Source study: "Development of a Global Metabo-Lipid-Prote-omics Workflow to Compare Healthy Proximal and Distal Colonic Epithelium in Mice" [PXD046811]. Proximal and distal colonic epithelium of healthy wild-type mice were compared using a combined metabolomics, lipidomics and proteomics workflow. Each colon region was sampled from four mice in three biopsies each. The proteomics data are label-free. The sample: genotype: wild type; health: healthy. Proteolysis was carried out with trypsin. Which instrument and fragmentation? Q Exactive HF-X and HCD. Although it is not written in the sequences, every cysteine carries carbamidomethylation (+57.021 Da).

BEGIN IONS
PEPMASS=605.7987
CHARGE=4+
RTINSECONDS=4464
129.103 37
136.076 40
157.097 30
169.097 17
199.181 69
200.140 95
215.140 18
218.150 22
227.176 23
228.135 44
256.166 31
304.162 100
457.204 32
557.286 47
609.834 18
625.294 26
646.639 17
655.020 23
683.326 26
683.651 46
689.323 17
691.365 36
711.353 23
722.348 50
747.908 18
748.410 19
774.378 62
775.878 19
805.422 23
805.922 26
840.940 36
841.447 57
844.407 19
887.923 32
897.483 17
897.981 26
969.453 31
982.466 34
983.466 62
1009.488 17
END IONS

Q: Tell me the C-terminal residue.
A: R (arginine).

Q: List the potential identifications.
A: VGVVQYSHEGTFEAIRLDDER [0.90]

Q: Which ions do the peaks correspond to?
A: 304.16 = y2 +ER, 711.35 = y12^2, 775.88 = y13^2 +E, 844.41 = y14^2 +H, 887.92 = y15^2 +S, 969.45 = y16^2 +Y, 646.64 = y16^3, 689.32 = y17^3 +Q, 722.35 = y18^3 +V, 774.38 = y20^3 +GV, 157.10 = b2 +VG, 256.17 = b3 +V, 982.47 = b9-NH3, 129.10 = a2, 136.08 = imm Y

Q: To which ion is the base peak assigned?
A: m/z 304.162 is assigned as y2, that is, the last 2 residues (ER), charge 1+.

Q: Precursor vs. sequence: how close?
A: The error is -4.6 ppm, given a calculated m/z of 605.8015.